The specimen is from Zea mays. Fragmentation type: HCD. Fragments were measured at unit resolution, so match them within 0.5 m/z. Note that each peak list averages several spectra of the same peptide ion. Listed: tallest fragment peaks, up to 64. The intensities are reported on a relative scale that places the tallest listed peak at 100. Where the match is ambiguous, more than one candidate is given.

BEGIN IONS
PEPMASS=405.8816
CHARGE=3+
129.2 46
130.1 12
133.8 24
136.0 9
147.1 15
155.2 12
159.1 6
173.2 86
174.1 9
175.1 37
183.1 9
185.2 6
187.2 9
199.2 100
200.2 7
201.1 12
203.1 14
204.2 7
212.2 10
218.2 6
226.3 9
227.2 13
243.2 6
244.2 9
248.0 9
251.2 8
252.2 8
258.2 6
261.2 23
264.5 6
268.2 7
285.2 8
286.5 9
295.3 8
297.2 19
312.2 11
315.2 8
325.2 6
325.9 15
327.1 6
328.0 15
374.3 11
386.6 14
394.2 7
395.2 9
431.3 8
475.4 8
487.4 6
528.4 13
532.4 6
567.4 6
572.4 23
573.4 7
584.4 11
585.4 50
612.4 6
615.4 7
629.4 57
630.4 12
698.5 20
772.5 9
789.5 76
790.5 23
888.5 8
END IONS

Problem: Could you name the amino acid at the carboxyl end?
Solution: R, arginine.

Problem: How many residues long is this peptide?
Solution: 10 amino acid residues.

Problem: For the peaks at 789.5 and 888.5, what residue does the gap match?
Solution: The spacing comes out at 99.0. That corresponds to valine (V), residue mass 99.1.

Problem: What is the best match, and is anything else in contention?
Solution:
#1 LITVC(+57.02)GPYHR (0.99)

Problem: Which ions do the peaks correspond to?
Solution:
* 199.2 = a2
* 789.5 = y6
* 629.4 = y5
* 175.1 = y1
* 790.5 = y6 13C
* 572.4 = y4
* 227.2 = b2
* 630.4 = y5 13C
* 312.2 = y2
* 136.0 = immonium Y
* 395.2 = y6^2
* 315.2 = y5^2
* 888.5 = y7
* 475.4 = y3
* 285.2 = b5-H2O^2
* 573.4 = y4 13C

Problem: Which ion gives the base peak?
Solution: For m/z 199.2, the assignment is a2: the first 2 residues (LI), charge 1+, minus CO.

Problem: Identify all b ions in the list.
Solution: b2.

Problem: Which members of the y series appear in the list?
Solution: y1, y2, y3, y4, y5, y6 and y7.